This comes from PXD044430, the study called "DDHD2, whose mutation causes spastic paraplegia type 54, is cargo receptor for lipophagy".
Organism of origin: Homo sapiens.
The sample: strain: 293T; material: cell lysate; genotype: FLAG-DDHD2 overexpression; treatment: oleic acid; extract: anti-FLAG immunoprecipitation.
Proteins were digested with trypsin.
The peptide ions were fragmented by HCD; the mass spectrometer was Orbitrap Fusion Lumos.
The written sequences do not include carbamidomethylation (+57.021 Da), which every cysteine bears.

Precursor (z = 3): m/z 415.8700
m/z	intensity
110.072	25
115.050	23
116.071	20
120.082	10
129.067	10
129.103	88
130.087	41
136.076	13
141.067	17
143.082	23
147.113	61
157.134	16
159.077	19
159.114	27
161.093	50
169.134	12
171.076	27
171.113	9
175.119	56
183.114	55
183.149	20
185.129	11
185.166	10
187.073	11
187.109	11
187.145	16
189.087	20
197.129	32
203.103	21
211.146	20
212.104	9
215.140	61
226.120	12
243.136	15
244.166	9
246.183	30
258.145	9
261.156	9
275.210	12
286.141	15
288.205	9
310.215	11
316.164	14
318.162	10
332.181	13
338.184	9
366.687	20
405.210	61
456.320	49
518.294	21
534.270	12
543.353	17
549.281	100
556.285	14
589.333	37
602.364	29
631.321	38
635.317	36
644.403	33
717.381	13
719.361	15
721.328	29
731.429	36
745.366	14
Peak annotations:
y_1	147.113
y_4	534.270
y_5	631.321
y_5++	316.164
y_6	745.366
b_2	115.050
y_1-H2O	129.103
y_1-NH3	130.087
Imm-H	110.072
Imm-Y	136.076
Matches:
#1 GGEASVNPYSHK	strong
Modifications: none
Calculated monoisotopic mass: 1244.5786 Da
Intensity explained: 21%
From protein: Palmitoyltransferase ZDHHC18 (ZDHHC18, Q9NUE0)
Location: 322-333
Precursor neutral mass: 1244.588 Da